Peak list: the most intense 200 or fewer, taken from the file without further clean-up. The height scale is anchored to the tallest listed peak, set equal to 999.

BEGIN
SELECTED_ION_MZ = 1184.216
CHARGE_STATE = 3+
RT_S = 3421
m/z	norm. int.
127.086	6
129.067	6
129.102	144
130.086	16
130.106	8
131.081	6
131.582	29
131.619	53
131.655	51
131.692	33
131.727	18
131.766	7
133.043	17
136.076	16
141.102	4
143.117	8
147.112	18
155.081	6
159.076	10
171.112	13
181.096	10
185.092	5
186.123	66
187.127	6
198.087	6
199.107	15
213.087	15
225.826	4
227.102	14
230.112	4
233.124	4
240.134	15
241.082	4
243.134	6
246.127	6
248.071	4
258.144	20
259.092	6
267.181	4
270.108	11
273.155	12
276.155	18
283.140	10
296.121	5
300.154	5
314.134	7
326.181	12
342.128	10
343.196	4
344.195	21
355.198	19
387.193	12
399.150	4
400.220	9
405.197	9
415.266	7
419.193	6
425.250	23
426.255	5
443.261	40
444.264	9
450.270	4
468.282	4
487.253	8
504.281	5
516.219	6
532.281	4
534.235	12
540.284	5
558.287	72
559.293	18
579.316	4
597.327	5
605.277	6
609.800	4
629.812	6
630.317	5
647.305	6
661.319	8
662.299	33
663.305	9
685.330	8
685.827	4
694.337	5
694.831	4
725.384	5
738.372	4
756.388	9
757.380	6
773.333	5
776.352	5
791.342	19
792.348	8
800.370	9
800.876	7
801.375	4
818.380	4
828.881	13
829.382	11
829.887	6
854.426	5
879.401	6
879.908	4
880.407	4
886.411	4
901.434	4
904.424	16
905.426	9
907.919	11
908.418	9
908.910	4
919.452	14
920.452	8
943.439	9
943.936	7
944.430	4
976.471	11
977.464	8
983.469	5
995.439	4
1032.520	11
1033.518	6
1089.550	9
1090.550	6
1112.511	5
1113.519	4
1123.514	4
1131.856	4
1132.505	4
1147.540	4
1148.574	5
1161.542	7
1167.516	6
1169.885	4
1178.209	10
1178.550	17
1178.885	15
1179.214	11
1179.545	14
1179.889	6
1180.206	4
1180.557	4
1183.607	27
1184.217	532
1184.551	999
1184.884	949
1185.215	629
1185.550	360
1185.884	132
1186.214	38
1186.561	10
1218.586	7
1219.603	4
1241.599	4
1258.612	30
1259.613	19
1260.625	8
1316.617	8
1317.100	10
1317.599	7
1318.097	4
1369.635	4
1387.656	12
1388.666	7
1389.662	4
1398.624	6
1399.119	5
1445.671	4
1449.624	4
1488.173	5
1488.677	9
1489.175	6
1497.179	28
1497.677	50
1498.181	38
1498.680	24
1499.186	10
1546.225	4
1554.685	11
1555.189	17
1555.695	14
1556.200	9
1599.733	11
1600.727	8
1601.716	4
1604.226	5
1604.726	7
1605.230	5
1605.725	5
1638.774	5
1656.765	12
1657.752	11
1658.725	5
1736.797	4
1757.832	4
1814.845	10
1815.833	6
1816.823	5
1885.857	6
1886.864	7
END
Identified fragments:
m/z 127.086: GP-CO internal
m/z 129.067: AG internal
m/z 129.102: y1-H2O+
m/z 130.086: y1-NH3+
m/z 130.106: y1-H2O+ isotope
m/z 131.081: a2+
m/z 133.043: imm C(cam)
m/z 136.076: imm Y
m/z 143.117: GL-CO internal
m/z 147.112: y1+
m/z 155.081: GP internal
m/z 159.076: b2+
m/z 171.112: GL internal
m/z 181.096: PT-H2O internal
m/z 185.092: DP-CO internal
m/z 186.123: GK internal
m/z 187.127: GK internal isotope
m/z 198.087: b3-H2O+
m/z 199.107: PT internal
m/z 213.087: DP internal
m/z 227.102: EP internal
m/z 230.112: AGT internal
m/z 241.082: EE-H2O internal
m/z 243.134: LE internal
m/z 248.071: SC[Carbamidomethyl] internal
m/z 258.144: y2-H2O+
m/z 259.092: EE internal
m/z 270.108: GPD internal
m/z 273.155: SGK internal
m/z 276.155: y2+
m/z 296.121: DPT-H2O internal
m/z 300.154: GLE internal
m/z 314.134: DPT internal
m/z 326.181: b4-H2O+
m/z 342.128: PDE internal
m/z 343.196: KVD internal
m/z 344.195: b4+
m/z 355.198: PEK internal
m/z 399.150: GPDE internal
m/z 400.220: GKVD internal
m/z 405.197: y3+
m/z 415.266: a5+
m/z 419.193: PTYG internal
m/z 425.250: b5-H2O+
m/z 426.255: b5-H2O+ isotope
m/z 443.261: b5+
m/z 444.264: b5+ isotope
m/z 468.282: PEKL internal
m/z 534.235: y4+
m/z 558.287: b6+
m/z 559.293: b6+ isotope
m/z 597.327: PEKLE internal
m/z 605.277: y5+
m/z 609.800: b12++
m/z 629.812: y11++
m/z 630.317: y11++ isotope
m/z 661.319: PTYGLE internal
m/z 662.299: y6+
m/z 663.305: y6+ isotope
m/z 685.330: y12-H2O++
m/z 685.827: y12-H2O++ isotope
m/z 694.337: y12++
m/z 738.372: b8-H2O+
m/z 756.388: b8+
m/z 773.333: y7-H2O+
m/z 791.342: y7+
m/z 792.348: y7+ isotope
m/z 800.370: y14++
m/z 800.876: y14++ isotope
m/z 801.375: y14++ 2nd isotope
m/z 828.881: y15++
m/z 829.382: y15++ isotope
m/z 829.887: y15++ 2nd isotope
m/z 879.401: y16++
m/z 879.908: y16++ isotope
m/z 880.407: y16++ 2nd isotope
m/z 886.411: y8-H2O+
m/z 901.434: b9-H2O+
m/z 904.424: y8+
m/z 905.426: y8+ isotope
m/z 907.919: y17++
m/z 908.418: y17++ isotope
m/z 919.452: b9+
m/z 920.452: b9+ isotope
m/z 943.439: y18++
m/z 943.936: y18++ isotope
m/z 944.430: y18++ 2nd isotope
m/z 976.471: b10+
m/z 1032.520: y9+
m/z 1033.518: y9+ isotope
m/z 1089.550: b11+
m/z 1090.550: b11+ isotope
m/z 1123.514: y21++
m/z 1178.209: p-H2O+++
m/z 1178.550: p-H2O+++ isotope
m/z 1178.885: p-H2O+++ 2nd isotope
m/z 1179.214: p-H2O+++ 3rd isotope
m/z 1184.217: p+++
m/z 1184.551: p+++ isotope
m/z 1184.884: p+++ 2nd isotope
m/z 1185.215: p+++ 3rd isotope
m/z 1218.586: b12+
m/z 1241.599: y11-NH3+
m/z 1258.612: y11+
m/z 1259.613: y11+ isotope
m/z 1260.625: y11+ 2nd isotope
m/z 1369.635: y12-H2O+
m/z 1387.656: y12+
m/z 1388.666: y12+ isotope
m/z 1389.662: y12+ 2nd isotope
m/z 1488.173: y28-H2O++
m/z 1488.677: y28-H2O++ isotope
m/z 1489.175: y28-H2O++ 2nd isotope
m/z 1497.179: y28++
m/z 1497.677: y28++ isotope
m/z 1498.181: y28++ 2nd isotope
m/z 1498.680: y28++ 3rd isotope
m/z 1554.685: y29++
m/z 1555.189: y29++ isotope
m/z 1555.695: y29++ 2nd isotope
m/z 1556.200: y29++ 3rd isotope
m/z 1599.733: y14+
m/z 1600.727: y14+ isotope
m/z 1604.226: y30++
m/z 1604.726: y30++ isotope
m/z 1605.230: y30++ 2nd isotope
m/z 1605.725: y30++ 3rd isotope
m/z 1656.765: y15+
m/z 1736.797: b17+
m/z 1885.857: y18+
m/z 1886.864: y18+ isotope
Interpretation: ASGKVDPTYGLESSC[Carbamidomethyl]IAGTGPDEPEKLEGAEEEK - 99%
Mods: carbamidomethylation on C15; Chemical formula: C149H236N38O60S; Share of listed intensity explained: 81%; Cleavages seen: 26 of 33; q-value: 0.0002; Neutral mass: 3549.626 Da; Order not shown by the fragments: A1-S2, G3-K4, P7-T8, S14-I16, P21-D22, P24-E25

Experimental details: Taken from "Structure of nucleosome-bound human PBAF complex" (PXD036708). Sample from Homo sapiens. Sample conditions: strain: Expi293F; material: purified recombinant PBAF complex bound to acetylated nucleosome; treatment: DSS cross-linking with ADP-BeF3. Digested with trypsin. The fragmentation method was HCD, and the measurements were made on Q Exactive.